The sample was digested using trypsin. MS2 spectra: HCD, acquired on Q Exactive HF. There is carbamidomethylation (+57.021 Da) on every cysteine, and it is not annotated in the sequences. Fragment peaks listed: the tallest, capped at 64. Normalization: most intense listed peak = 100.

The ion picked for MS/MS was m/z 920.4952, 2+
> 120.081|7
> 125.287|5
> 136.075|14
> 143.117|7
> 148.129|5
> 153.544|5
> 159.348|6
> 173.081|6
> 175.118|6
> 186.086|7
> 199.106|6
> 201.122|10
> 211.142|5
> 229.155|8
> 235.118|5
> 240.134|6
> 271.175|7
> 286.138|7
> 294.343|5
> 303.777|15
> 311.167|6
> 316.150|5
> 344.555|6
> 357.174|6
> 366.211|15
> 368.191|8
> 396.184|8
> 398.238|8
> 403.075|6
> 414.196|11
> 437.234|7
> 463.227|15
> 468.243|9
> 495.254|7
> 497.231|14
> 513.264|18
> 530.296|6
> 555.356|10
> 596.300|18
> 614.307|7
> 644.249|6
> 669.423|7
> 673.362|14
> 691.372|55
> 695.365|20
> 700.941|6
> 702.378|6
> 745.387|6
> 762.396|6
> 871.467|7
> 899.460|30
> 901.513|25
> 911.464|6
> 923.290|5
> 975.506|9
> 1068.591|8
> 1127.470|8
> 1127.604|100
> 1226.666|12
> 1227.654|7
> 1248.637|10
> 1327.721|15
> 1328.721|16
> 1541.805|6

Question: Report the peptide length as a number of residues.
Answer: It contains 18 residues.

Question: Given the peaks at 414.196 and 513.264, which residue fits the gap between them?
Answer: gap=99.068; residue=valine (V); residue mass=99.068

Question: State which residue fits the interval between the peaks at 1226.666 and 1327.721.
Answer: The gap amounts to 101.055; the matching residue is threonine (T) at residue mass 101.048.

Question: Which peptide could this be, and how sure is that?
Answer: GAGLDVTVPEPIPLDHPL
P(correct): 99%

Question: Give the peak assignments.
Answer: 1127.604 y10, 691.372 y6, 901.513 y8, 695.365 b8-H2O, 513.264 b6, 596.300 b7-H2O, 1328.721 y12 13C, 366.211 y3, 1327.721 y12, 463.227 y4-H2O, 673.362 y6-H2O, 1226.666 y11, 414.196 b5, 201.122 int VT, 396.184 b5-H2O, 229.155 y2, 286.138 int GLD, 614.307 b7, 186.086 b3, 495.254 b6-H2O, 437.234 int PEPI, 762.396 y14-H2O++, 357.174 int AGLD, 1541.805 y14, 316.150 int DVT, 235.118 int HP, 211.142 y2-H2O